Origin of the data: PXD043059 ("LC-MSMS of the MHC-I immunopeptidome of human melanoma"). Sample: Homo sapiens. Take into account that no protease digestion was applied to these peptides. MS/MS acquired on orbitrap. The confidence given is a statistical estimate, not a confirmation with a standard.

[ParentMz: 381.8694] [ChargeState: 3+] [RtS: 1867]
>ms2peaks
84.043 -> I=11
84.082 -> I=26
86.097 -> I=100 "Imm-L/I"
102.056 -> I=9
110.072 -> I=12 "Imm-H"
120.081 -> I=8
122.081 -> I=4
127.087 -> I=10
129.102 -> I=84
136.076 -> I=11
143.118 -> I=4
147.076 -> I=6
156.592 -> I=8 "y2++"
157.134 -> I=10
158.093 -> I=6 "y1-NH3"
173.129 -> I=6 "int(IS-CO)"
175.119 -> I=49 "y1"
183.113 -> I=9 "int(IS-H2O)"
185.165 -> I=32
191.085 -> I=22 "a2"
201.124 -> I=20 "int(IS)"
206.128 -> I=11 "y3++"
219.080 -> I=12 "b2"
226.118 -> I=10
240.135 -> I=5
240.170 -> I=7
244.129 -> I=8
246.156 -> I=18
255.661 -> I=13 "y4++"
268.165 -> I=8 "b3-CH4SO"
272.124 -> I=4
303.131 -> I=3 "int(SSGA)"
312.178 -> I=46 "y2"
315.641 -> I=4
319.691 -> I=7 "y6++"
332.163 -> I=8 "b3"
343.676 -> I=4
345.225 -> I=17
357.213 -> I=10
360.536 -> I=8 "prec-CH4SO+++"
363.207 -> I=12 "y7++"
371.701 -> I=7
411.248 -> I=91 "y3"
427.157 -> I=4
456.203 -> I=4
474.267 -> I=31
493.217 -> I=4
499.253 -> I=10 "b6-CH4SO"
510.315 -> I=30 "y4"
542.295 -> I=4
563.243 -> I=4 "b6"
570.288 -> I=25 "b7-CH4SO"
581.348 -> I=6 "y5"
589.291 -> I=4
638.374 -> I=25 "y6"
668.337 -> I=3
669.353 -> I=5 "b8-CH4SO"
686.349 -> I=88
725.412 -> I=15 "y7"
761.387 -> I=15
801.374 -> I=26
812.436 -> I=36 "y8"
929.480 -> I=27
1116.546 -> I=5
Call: M[Oxidation]AISSGAVVHR, probability 99%
Elemental formula: C47H82N16O15S | Explained intensity: 54% | Backbone bonds with an ion: 9 of 10 | Precursor neutral mass: 1142.586 Da
Looks chimeric with: VIKDPDEVAR, 3+, precursor 381.21. Ions: 246.156 -> y2 | 345.225 -> y3 | 474.267 -> y4 | 589.291 -> y5 | 686.349 -> y6 | 801.374 -> y7